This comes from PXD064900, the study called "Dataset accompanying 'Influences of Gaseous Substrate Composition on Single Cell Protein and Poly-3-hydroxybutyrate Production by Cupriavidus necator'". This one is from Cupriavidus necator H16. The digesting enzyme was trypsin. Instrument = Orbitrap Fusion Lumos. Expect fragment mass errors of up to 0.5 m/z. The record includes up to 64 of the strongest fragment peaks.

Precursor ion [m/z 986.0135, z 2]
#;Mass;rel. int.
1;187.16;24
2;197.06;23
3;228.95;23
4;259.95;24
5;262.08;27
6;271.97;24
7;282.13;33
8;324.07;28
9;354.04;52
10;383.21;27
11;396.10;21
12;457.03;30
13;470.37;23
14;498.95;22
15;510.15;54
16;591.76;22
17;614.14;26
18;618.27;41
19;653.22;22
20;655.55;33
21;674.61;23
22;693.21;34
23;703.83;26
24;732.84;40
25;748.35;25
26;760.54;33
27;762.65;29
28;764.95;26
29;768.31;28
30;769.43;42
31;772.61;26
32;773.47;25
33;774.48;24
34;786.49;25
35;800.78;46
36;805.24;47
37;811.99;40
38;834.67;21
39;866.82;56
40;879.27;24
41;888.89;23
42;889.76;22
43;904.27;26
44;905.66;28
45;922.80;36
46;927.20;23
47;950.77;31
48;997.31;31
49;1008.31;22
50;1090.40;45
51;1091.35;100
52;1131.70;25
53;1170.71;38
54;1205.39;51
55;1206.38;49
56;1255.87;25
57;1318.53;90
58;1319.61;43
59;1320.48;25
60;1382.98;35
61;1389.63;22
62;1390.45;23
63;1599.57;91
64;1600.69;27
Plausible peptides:
* VNGTPLALDGEVLPFADSR - 99%
Mods: none
Elemental formula: C87H139N23O29
Monoisotopic mass: 1970.0109 Da
Precursor error: +0.8 ppm
Matched intensity: 32%
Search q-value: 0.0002
Species: Cupriavidus necator
Precursor neutral mass: 1970.012 Da
Labelled peaks: 197.06 = b2-NH3, 262.08 = y2, 354.04 = b4-H2O, 653.22 = b7, 748.35 = b8-H2O, 800.78 = y15²⁺, 805.24 = y7, 879.27 = y17²⁺, 904.27 = y8, 1090.40 = y10, 1205.39 = y11, 1318.53 = y12, 1319.61 = y12 iso1, 1389.63 = y13, 1390.45 = y13 iso1, 1599.57 = y15, 1600.69 = y15 iso1